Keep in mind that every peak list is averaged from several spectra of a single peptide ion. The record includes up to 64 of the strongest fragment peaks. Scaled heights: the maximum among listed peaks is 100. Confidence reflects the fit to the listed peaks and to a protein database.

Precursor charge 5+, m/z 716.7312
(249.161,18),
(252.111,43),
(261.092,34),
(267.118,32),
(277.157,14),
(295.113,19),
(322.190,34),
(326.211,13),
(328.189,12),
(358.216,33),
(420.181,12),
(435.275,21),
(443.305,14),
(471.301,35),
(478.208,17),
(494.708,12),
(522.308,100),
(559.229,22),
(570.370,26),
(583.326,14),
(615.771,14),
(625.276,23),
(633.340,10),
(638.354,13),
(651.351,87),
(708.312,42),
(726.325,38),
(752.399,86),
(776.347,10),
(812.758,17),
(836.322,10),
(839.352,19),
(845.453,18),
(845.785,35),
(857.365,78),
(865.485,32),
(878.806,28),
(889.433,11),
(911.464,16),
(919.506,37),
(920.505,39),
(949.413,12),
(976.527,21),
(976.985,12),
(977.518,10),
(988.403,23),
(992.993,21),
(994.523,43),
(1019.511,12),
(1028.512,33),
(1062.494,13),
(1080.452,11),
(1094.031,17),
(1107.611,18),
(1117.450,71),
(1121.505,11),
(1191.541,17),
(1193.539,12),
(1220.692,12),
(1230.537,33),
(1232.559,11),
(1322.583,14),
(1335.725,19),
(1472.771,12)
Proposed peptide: HNPEFTMMELYMAYADYHDLIELTESLFR
Posterior probability: 0.99
Modifications: none | Calculated mass: 3578.6197 Da | Bonds covered: 22 of 28 | Protein: Lysine--tRNA ligase, heat inducible (lysU, P0A8N5) | Residues: 271-299 | Species: Escherichia coli
Annotated peaks:
* 249.161 = int LY-28
* 252.111 = b2
* 261.092 = int ME
* 267.118 = int YM-28
* 277.157 = int LY
* 295.113 = int YM
* 322.190 = y2
* 420.181 = b7-18^2+
* 435.275 = y3
* 478.208 = b4
* 494.708 = b8^2+
* 522.308 = y4
* 559.229 = b9^2+
* 615.771 = b10^2+
* 625.276 = b5
* 633.340 = y5-18
* 651.351 = y5
* 708.312 = b6-18
* 726.325 = b6
* 752.399 = y6
* 839.352 = b7-18
* 857.365 = b7
* 865.485 = y7
* 911.464 = y15^2+
* 988.403 = b8
* 992.993 = y16^2+
* 994.523 = y8
* 1019.511 = y17-18^2+
* 1028.512 = y17^2+
* 1094.031 = y18^2+
* 1107.611 = y9
* 1117.450 = b9
* 1220.692 = y10
* 1230.537 = b10
* 1335.725 = y11

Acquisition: Source species: Escherichia coli. Fragmented using HCD.